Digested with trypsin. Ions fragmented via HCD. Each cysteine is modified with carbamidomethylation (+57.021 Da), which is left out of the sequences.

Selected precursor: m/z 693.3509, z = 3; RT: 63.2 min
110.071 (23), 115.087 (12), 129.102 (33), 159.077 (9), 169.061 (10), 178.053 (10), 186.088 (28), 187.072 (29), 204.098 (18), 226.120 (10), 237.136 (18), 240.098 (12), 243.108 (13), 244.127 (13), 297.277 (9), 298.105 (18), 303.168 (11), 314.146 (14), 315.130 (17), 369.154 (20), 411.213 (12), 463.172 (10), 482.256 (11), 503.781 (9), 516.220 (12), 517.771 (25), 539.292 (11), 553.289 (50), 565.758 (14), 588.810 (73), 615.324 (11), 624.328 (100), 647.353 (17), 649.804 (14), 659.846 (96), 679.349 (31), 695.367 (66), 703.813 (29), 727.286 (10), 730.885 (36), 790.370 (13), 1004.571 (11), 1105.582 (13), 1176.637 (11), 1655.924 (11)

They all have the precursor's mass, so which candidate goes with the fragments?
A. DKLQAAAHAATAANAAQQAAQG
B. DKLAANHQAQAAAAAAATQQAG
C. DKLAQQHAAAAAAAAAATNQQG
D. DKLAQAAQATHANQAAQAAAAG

Candidate C, DKLAQQHAAAAAAAAAATNQQG. Matching b and y ions: 2 for A, 2 for B, 12 for C and 1 for D.

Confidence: confident
Peak annotations: immonium H at 110.071, y2-H2O at 186.088, y2-NH3 at 187.072, y2 at 204.098, b2-H2O at 226.120, internal NQ at 243.108, b2 at 244.127, y3-H2O at 314.146, y3-NH3 at 315.130, b7++ at 411.213, b9++ at 482.256, b10++ at 517.771, b5-NH3 at 539.292, b11++ at 553.289, b12++ at 588.810, b13-H2O++ at 615.324, b13++ at 624.328, b14++ at 659.846, b15++ at 695.367, b16++ at 730.885, b11 at 1105.582